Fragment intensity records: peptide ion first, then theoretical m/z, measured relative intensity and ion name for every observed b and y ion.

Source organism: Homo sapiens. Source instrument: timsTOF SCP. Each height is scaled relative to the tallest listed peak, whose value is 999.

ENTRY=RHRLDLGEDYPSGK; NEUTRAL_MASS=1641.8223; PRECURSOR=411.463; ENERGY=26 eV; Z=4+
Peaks
291.166, 299 = y3
339.693, 305 = b5++
388.219, 801 = y4
396.235, 796 = b6++
424.746, 461 = b7++
489.267, 999 = b8++
546.781, 604 = b9++
$$$$

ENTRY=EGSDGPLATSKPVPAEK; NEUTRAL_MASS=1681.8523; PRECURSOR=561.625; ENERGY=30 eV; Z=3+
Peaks
276.155, 294 = y2
320.687, 477 = y6++
347.193, 459 = y3
384.734, 391 = y7++
389.130, 511 = b4
428.250, 600 = y8++
444.245, 794 = y4
446.152, 265 = b5
478.774, 768 = y9++
514.293, 902 = y10++
522.254, 194 = b11++
543.205, 268 = b6
543.314, 246 = y5
570.835, 455 = y11++
619.361, 977 = y12++
620.314, 239 = b13++
640.366, 518 = y6
647.872, 358 = y13++
656.289, 224 = b7
704.359, 313 = b15++
705.385, 999 = y14++
748.901, 336 = y15++
768.461, 220 = y7
777.412, 291 = y16++
855.493, 719 = y8
956.541, 101 = y9
1027.578, 377 = y10
1140.662, 209 = y11
$$$$

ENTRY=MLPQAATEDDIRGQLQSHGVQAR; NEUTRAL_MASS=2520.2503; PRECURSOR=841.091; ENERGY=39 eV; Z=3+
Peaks
245.132, 546 = b2
470.243, 663 = b4
473.283, 734 = y4
498.273, 585 = y9++
541.280, 562 = b5
612.317, 570 = b6
668.863, 523 = y12++
725.405, 593 = y13++
754.395, 367 = y7
782.919, 882 = y14++
840.432, 609 = y15++
842.408, 991 = b8
884.438, 328 = b16++
904.954, 320 = y16++
955.477, 757 = y17++
990.996, 905 = y18++
1026.515, 999 = y19++
1139.070, 515 = y21++
$$$$

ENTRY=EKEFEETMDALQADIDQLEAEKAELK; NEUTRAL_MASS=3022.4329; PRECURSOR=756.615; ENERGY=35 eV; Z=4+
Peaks
460.277, 711 = y4
534.256, 819 = b4
588.372, 567 = y5
637.335, 837 = y11++
663.298, 648 = b5
751.391, 837 = y13++
786.909, 738 = y14++
788.451, 567 = y7
850.939, 945 = y15++
893.389, 999 = b7
907.481, 891 = y16++
917.494, 81 = y8
942.999, 738 = y17++
1139.456, 495 = b9
1323.577, 567 = b11
$$$$